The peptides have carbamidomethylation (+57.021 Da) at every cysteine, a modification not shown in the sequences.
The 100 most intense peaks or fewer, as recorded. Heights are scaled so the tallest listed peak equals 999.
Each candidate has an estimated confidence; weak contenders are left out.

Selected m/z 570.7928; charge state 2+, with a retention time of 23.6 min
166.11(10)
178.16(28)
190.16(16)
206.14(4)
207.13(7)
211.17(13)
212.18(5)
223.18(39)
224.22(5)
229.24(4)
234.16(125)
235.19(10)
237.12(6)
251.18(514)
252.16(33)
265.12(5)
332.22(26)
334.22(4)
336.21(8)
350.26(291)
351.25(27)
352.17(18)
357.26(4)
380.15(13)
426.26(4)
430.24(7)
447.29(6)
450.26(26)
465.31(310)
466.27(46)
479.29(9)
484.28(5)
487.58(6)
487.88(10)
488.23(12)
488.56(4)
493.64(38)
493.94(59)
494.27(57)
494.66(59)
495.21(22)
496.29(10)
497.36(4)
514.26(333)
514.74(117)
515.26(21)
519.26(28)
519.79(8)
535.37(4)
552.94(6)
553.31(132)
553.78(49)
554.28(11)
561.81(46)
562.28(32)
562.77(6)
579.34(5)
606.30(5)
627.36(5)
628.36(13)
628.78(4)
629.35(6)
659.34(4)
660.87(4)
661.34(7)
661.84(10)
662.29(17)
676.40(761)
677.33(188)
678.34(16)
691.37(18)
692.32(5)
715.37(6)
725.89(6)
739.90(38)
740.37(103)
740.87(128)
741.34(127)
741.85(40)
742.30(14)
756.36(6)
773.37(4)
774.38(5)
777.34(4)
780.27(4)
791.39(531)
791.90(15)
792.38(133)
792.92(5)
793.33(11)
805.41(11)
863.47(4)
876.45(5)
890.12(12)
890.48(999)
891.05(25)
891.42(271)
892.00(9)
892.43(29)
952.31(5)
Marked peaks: 223.18 is a2+, 234.16 is b2-NH3+, 251.18 is b2+, 332.22 is b3-H2O+, 350.26 is b3+, 351.25 is b3+ 13C, 450.26 is y3+, 465.31 is b4+, 466.27 is b4+ 13C, 514.26 is y8++, 561.81 is p-H2O++, 676.40 is y5+, 677.33 is y5+ 13C, 791.39 is y6+, 890.48 is y7+
Likeliest peptide: LHVDPENFR(me)
Conf.: high, 85%
Other candidates: anything else (very low, 15%)
Modifications: methylation on R9; Elemental formula: C51H77N15O15; Theoretical neutral mass: 1139.5724 Da; Share of listed intensity explained: 67%; Backbone bonds with an ion: 5 of 8; Residues whose order the peaks leave open: P5-E6, N7-R9

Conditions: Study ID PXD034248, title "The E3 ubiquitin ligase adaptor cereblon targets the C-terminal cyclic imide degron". The material is from Homo sapiens. Protease used: trypsin. Fragmentation = CID. Fragments were measured at unit resolution, so match them within 0.5 m/z.